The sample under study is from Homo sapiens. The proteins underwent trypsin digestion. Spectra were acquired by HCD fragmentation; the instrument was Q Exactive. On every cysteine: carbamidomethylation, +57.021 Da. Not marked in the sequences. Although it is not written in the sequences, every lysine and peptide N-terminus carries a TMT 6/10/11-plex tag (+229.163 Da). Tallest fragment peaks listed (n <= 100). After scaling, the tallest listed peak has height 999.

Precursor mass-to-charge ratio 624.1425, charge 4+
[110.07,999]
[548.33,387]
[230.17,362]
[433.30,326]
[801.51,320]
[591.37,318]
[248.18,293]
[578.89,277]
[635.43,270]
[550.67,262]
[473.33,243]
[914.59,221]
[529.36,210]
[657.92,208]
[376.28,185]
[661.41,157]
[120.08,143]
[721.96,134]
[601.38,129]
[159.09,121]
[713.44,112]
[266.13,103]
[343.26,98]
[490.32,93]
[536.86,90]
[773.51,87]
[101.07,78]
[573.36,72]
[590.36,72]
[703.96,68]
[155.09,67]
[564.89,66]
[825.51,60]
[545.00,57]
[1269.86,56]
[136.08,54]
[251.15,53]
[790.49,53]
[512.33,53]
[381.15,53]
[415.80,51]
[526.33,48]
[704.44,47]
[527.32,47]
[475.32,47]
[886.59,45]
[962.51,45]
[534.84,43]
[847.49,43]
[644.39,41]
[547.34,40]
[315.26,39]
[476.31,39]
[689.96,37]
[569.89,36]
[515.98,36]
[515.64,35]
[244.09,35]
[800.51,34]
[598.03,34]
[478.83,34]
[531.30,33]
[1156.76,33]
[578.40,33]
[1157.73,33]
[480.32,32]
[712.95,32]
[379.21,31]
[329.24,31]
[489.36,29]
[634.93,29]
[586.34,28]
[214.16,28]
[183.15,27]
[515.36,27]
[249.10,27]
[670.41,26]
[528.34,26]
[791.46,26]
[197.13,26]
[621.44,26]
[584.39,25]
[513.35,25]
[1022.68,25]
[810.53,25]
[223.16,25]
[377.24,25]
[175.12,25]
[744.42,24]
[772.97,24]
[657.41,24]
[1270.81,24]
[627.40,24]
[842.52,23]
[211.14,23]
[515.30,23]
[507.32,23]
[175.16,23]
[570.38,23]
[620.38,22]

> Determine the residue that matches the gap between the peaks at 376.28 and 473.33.
The step is 97.05; proline (P) has residue mass 97.05 and matches it.

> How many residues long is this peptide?
15 residues long.

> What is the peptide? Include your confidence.
IFTPLLHQIELEKPK (99%)

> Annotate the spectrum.
101.07	immonium Q
110.07	immonium H
120.08	immonium F
183.15	int PL-CO
211.14	int PL
223.16	int LH-CO
230.17	intact tag
251.15	int LH
266.13	int HQ
315.26	a1
343.26	b1
376.28	y1
415.80	y3++
473.33	y2
480.32	y4++
490.32	b2
526.33	b7++
527.32	y9+++
536.86	y5++
573.36	b3-H2O
590.36	b8++
591.37	b3
601.38	y6++
657.92	y7++
670.41	b4-H2O
712.95	y8-H2O++
713.44	y8-NH3++
721.96	y8++
773.51	a5
790.49	y9++
801.51	b5
914.59	b6

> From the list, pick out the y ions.
y1, y2, y3, y4, y5, y6, y7, y8 and y9.